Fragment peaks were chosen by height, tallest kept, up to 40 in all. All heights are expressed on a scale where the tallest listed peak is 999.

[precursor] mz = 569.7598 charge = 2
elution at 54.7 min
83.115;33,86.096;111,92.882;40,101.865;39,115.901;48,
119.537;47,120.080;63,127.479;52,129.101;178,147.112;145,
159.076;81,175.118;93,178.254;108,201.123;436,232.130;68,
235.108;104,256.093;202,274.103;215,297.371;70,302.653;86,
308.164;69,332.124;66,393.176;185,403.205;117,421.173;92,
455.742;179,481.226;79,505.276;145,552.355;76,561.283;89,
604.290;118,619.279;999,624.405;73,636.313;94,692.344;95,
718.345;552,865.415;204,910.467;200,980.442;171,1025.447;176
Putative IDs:
1) ASDFVSENNR	very strong
PTMs: none
Molecular formula: C46H71N15O19
Calculated mass: 1137.5051 Da
Order not shown by the fragments: A1-S2, S6-E7
Annotation:
120.08	imm. F
159.08	b2
175.12	y1
256.09	b3-H2O
274.10	b3
393.18	a4
403.21	y3
421.17	b4
619.28	y5
718.35	y6
865.42	y7
980.44	y8

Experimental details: The sample: organism: Saccharomyces cerevisiae. The protein sample was treated with trypsin for digestion. Fragmentation: HCD.